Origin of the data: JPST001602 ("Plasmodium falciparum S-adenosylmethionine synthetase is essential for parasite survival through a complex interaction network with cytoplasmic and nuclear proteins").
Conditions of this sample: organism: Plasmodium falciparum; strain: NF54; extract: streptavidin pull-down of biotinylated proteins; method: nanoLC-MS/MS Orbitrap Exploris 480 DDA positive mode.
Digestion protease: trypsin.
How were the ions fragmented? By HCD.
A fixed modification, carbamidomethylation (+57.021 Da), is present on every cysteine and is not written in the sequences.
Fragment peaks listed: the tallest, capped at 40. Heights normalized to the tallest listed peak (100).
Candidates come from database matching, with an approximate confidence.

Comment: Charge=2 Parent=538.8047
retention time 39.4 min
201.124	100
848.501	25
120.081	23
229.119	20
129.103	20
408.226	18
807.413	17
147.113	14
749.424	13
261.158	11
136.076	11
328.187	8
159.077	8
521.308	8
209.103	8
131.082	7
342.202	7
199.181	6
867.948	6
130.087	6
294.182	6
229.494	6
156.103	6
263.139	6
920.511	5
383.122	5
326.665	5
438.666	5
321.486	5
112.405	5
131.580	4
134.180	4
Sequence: DIVDIIFNK
Match confidence: 0.99
Error: +3.2 ppm
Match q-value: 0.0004
Explained peaks: {"a2": 201.12, "y7": 848.50, "imm. F": 120.08, "b2": 229.12, "y1-H2O": 129.10, "y3": 408.23, "y1": 147.11, "y6": 749.42, "y2": 261.16, "b3": 328.19, "y4": 521.31, "internal DII": 342.20, "y1-NH3": 130.09}